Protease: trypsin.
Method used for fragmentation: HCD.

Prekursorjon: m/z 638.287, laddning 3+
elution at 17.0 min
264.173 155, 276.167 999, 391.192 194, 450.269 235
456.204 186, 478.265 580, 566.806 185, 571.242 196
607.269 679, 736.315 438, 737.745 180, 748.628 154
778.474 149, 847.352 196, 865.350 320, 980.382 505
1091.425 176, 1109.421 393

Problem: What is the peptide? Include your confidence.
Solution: KYSVPTQEDEEESDTR
Confidence: high

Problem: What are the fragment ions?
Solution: 264.173: a2, 276.167: y2, 391.192: y3, 450.269: a4, 478.265: b4, 607.269: y5, 736.315: y6, 847.352: y7-H2O, 865.350: y7, 980.382: y8, 1091.425: y9-H2O, 1109.421: y9

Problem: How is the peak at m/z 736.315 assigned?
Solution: Identity of m/z 736.315: y6 - the last 6 residues (EESDTR), charge 1+.

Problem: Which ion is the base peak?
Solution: The peak at m/z 276.167 is the ion y2, which here means the last 2 residues (TR), charge 1+.

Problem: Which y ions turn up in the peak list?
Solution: y2, y3, y5, y6, y7, y8 and y9.